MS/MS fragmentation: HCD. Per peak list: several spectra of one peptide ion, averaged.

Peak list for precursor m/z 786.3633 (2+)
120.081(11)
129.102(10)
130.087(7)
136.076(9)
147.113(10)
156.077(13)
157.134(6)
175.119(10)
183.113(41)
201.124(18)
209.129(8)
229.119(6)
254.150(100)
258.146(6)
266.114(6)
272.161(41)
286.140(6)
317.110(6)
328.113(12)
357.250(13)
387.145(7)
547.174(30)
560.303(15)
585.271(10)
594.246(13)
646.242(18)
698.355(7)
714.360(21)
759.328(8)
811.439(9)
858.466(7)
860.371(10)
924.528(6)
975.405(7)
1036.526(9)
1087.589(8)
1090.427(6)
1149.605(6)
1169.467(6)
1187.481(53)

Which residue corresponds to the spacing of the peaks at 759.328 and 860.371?
The spacing comes out at 101.043. That corresponds to threonine (T), residue mass 101.048.

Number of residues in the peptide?
The peptide is 14 residues long.

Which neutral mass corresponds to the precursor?
It comes to 1570.712 Da, via (m/z − 1.00728) × 2.

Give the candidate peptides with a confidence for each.
LSALPDDTLVC[Carbamidomethyl]C[Carbamidomethyl]AH
Certainty: almost certain

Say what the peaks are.
y1 156.077
y3 387.145
y4 547.174
y5 646.242
y6 759.328
y7 860.371
y8 975.405
y9 1090.427
y10 1187.481
y10++ 594.246
b2 201.124
b3 272.161
y10-H2O 1169.467
b2-H2O 183.113
b3-H2O 254.150
int(PDD) 328.113

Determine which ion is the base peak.
The ion b3-H2O accounts for m/z 254.150: the first 3 residues (LSA), charge 1+ after loss of water.

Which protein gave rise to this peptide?
Hydroxyacylglutathione hydrolase GloB (gloB, P0AC84), residues 152 to 165.

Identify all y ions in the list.
y1, y3, y4, y5, y6, y7, y8, y9 and y10.

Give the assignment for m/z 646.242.
m/z 646.242 is assigned as y5, that is, the last 5 residues (VCCAH), charge 1+.